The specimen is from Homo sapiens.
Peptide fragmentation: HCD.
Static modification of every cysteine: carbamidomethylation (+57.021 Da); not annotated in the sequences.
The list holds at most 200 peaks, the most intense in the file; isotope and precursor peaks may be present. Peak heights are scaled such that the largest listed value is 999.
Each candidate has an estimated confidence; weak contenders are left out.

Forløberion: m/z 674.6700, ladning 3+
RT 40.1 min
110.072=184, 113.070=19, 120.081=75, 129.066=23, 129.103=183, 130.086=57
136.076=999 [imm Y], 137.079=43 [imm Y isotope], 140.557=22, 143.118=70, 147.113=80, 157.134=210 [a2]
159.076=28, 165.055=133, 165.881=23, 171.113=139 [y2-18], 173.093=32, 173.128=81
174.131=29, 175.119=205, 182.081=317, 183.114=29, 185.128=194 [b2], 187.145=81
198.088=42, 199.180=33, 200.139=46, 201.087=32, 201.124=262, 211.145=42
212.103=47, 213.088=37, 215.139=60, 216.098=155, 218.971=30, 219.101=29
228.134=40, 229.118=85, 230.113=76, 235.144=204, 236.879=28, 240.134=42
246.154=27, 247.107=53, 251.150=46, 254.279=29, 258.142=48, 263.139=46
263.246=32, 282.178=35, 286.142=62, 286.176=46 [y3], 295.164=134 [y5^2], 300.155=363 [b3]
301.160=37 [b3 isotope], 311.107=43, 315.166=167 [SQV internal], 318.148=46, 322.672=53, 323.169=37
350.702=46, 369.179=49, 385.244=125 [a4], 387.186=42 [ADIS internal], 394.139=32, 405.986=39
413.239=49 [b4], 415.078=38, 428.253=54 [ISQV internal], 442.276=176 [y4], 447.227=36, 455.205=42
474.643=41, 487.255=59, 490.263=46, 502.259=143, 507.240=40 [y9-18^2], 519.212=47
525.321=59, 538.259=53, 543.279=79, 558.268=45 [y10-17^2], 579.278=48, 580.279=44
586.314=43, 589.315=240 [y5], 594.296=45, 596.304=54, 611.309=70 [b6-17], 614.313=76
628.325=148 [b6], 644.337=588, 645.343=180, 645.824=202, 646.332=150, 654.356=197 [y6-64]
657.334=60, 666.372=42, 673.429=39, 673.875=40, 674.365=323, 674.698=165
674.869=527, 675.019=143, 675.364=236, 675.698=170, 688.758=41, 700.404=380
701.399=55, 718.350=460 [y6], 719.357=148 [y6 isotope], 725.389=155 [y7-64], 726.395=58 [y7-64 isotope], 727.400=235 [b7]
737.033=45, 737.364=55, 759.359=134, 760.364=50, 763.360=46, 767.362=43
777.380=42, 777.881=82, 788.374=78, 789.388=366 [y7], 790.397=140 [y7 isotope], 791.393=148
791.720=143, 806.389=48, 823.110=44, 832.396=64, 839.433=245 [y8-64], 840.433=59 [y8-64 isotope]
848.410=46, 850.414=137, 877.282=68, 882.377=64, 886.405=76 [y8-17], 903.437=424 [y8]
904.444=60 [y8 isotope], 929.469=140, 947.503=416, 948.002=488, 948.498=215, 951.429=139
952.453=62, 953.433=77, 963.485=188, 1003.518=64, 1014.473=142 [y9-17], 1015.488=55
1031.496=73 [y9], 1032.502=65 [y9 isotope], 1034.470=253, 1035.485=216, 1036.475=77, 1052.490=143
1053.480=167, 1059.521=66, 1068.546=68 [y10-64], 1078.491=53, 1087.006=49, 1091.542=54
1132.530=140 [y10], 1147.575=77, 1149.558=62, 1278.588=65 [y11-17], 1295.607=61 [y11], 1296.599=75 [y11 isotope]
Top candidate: IADISQVYTQNAEM[Oxidation]RPLG (confidence 99%)
Modifications: oxidation on M14; Calculated monoisotopic mass: 2020.9888 Da; Mass error: -0.3 ppm; Matched intensity: 35%; Cleavages seen: 13 of 17; Protein match: Proteasome subunit alpha type-6 (PSMA6, P60900); Location: 118-135; Observed mass: 2020.988 Da; Order not fixed by the main ion series: I1-A2, S5-Q6, P16-G18